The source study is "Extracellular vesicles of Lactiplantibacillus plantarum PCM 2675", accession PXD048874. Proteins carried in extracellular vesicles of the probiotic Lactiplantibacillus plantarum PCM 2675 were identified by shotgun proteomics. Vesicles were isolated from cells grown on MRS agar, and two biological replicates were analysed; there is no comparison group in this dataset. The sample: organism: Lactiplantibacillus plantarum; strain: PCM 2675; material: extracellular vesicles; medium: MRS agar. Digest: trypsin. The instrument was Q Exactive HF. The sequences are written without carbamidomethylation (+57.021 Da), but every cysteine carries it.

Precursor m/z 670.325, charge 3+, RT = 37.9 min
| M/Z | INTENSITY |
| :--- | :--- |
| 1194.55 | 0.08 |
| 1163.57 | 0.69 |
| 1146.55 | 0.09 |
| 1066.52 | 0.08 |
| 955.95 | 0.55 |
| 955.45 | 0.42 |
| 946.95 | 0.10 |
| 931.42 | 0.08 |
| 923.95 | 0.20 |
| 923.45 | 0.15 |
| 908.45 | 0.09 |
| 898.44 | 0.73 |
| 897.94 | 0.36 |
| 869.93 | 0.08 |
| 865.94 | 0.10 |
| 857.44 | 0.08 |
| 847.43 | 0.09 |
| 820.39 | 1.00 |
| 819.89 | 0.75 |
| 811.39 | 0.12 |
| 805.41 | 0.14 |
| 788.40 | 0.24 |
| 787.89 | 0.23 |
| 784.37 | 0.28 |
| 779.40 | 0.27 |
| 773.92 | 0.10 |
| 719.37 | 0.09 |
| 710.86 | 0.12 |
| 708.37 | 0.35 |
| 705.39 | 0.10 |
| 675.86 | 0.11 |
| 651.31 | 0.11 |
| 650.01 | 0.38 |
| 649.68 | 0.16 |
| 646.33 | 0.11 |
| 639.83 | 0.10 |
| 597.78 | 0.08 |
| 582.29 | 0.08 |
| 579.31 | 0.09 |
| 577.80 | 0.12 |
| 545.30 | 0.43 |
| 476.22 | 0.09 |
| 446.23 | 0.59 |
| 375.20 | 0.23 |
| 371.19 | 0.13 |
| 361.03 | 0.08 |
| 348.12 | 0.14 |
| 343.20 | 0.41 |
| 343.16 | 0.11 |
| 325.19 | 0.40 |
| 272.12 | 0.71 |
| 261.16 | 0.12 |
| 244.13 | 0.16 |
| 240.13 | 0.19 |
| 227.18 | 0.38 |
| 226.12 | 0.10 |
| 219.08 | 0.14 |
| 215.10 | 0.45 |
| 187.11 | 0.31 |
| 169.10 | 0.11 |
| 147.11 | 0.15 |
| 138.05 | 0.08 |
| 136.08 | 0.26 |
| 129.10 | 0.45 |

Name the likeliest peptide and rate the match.
VDGVAM[+15.9949]EKPSAEAYVANNK (0.99)

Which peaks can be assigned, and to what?
820.39 = y15++ isotope, 819.89 = y15++, 898.44 = y17++ isotope, 272.12 = b3+, 1163.57 = y11+, 446.23 = y4+, 955.95 = y18++ isotope, 129.10 = y1-H2O+, 215.10 = b2+, 545.30 = y5+, 955.45 = y18++, 343.20 = a4+, 897.94 = y17++, 708.37 = y6+, 187.11 = a2+, 784.37 = y14++, 779.40 = y7+, 136.08 = imm(Y), 788.40 = y15-CH4SO++ isotope, 375.20 = y3+, 787.89 = y15-CH4SO++, 923.95 = y18-CH4SO++ isotope, 244.13 = a3+, 147.11 = y1+, 923.45 = y18-CH4SO++, 348.12 = int AM[+15.9949]E, 219.08 = int AM[+15.9949], 371.19 = b4+, 261.16 = y2+, 710.86 = y13++, 811.39 = y15-NH3++, 651.31 = b13++, 343.16 = int DGVA, 646.33 = y12++, 865.94 = y17-CH4SO++, 1146.55 = y11-NH3+, 476.22 = int AM[+15.9949]EK, 908.45 = y8+, 1066.52 = y10+, 582.29 = y11++

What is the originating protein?
ABC transporter permease subunit (D6U17_16990, A0AB37RCU3, Lactiplantibacillus pentosus), residues 194 to 212; it is shared, with other genes numbering 3.

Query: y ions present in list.
y1, y2, y3, y4, y5, y6, y7, y8, y10, y11, y12, y13, y14, y15, y17 and y18.

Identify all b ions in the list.
b2, b3, b4 and b13.

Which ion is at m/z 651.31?
The ion at m/z 651.31 is b13++, corresponding to the first 13 residues (VDGVAMEKPSAEA), charge 2+.